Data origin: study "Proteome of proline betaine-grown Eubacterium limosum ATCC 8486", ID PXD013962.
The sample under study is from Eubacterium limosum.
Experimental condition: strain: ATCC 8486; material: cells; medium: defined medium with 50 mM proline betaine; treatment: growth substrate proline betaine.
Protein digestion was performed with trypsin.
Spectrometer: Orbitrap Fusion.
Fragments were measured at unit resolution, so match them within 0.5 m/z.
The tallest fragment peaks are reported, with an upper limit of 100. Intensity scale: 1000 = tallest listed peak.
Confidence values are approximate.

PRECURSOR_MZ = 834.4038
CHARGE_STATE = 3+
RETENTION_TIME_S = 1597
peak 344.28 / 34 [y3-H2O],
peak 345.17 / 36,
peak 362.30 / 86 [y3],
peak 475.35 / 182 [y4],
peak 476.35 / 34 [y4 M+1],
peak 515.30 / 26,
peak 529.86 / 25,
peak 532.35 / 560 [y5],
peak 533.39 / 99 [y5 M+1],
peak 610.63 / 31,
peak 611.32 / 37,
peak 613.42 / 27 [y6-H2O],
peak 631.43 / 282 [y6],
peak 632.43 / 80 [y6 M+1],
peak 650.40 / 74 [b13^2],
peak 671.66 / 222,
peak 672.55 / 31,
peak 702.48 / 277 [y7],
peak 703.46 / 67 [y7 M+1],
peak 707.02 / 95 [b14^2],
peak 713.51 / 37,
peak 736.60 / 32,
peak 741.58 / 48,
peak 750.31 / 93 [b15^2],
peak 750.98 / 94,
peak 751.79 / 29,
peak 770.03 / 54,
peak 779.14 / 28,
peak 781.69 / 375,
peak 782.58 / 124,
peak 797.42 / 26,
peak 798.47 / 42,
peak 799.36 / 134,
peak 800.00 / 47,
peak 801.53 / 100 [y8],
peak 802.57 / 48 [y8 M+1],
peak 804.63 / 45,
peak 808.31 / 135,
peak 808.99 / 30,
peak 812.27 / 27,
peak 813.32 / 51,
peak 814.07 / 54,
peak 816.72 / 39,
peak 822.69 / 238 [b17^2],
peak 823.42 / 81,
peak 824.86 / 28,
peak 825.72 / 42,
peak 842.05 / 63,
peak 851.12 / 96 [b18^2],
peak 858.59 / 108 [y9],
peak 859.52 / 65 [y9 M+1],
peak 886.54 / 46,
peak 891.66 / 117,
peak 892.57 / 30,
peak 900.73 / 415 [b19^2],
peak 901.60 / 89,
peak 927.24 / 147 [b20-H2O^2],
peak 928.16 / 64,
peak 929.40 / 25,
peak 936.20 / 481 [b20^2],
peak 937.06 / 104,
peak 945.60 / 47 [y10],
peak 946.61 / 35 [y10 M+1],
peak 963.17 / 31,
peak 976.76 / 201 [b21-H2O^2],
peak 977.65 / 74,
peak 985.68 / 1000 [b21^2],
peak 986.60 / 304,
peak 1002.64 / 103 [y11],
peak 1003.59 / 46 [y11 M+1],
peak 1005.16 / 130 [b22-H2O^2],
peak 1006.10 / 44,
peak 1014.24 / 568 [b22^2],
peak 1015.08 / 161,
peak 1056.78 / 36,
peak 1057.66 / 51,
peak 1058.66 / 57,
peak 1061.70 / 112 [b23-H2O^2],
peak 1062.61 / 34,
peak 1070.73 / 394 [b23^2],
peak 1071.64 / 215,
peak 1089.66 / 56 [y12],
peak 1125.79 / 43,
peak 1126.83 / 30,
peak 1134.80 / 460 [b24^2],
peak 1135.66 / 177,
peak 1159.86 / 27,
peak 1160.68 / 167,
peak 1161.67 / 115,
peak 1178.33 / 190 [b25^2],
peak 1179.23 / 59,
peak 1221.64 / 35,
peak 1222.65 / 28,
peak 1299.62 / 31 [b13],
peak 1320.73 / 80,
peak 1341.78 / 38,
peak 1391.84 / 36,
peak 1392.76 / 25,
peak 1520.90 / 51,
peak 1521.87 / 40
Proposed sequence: SSDVAVC(+57.02)GHDAAELSGSGVAVGLQSK
Conf.: secure
Precursor error: +1.3 ppm | Matched intensity: 61% | Cleavages seen: 13 of 25 | Protein match: Propanediol dehydratase (pduD, A0A0U3G516) | Protein positions: 108-133 | Observed mass: 2500.190 Da